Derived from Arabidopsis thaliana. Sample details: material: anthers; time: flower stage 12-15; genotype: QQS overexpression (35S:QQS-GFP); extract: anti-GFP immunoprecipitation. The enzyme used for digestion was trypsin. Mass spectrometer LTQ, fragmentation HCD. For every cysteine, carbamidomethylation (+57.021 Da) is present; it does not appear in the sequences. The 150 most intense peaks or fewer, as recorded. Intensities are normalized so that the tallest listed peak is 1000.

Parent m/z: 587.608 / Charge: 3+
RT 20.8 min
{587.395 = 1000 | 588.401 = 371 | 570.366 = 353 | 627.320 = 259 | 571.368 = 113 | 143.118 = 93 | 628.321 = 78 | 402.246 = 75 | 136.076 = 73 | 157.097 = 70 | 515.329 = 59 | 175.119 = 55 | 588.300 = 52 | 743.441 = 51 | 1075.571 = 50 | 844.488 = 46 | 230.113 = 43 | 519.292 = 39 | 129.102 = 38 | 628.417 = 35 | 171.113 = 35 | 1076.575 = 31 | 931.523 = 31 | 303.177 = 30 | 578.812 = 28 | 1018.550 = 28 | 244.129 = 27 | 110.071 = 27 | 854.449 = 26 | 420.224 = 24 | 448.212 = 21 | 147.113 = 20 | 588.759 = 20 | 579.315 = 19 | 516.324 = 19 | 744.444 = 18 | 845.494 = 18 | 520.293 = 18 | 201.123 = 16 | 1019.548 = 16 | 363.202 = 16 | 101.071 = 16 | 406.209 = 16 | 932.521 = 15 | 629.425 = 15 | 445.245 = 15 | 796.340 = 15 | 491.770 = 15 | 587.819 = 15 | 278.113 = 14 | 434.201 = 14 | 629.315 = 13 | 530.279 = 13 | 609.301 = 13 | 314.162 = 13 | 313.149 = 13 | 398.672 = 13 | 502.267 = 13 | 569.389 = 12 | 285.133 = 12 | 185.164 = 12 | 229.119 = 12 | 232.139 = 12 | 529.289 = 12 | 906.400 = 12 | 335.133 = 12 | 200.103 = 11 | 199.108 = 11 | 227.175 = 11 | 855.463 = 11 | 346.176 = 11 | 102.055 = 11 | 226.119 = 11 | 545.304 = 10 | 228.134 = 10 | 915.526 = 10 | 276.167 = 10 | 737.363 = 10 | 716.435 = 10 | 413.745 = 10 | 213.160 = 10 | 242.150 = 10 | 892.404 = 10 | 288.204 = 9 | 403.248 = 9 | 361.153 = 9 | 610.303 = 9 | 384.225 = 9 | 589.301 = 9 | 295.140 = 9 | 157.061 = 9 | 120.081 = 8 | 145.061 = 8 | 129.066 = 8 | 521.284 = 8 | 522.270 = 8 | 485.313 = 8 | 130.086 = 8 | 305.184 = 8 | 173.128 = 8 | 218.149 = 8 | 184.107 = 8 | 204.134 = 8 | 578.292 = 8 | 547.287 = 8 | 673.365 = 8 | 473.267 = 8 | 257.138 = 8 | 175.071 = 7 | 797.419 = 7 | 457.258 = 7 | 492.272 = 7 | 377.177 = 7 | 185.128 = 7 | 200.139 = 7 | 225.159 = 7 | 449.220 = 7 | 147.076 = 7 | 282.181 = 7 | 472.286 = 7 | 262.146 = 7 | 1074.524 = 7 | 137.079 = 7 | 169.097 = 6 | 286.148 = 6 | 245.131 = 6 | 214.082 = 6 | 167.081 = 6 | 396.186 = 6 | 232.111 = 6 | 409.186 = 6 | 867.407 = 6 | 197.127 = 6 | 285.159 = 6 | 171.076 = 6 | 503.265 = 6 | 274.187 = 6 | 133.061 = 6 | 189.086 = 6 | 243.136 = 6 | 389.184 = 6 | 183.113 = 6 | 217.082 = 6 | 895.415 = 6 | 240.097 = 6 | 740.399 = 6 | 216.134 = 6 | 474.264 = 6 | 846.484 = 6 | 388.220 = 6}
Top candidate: LGHVNCDVEQSIM[+15.9949]SR
Estimated probability: 90%
Alternative assignments: -
Mods: oxidation on M13
Molecular formula: C70H117N23O26S2
Monoisotopic mass: 1759.7982 Da
Cleavages seen: 9 of 14
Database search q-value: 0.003
From protein: Protein disulfide-isomerase 2-3 (PDIL2-3, O48773)
Taxon: Arabidopsis thaliana
Observed mass: 1759.802 Da
Peak identities: 101.071: imm(Q), 102.055: imm(E), 110.071: imm(H), 143.118: a2, 171.113: b2, 175.119: y1, 398.672: b7^2+, 409.186: y3, 448.212: b8^2+, 521.284: b5, 522.270: y4, 545.304: y5-64, 609.301: y5, 610.303: y5 13C, 673.365: y6-64, 737.363: y6, 796.340: b7, 895.415: b8
Likely co-fragmented peptide: VGSSTDLIVQR [z=2] - 157.097: b2, 244.129: b3, 303.177: y2, 402.246: y3, 515.329: y4, 628.417: y5, 743.441: y6, 844.488: y7, 931.523: y8, 1018.550: y9, 1075.571: y10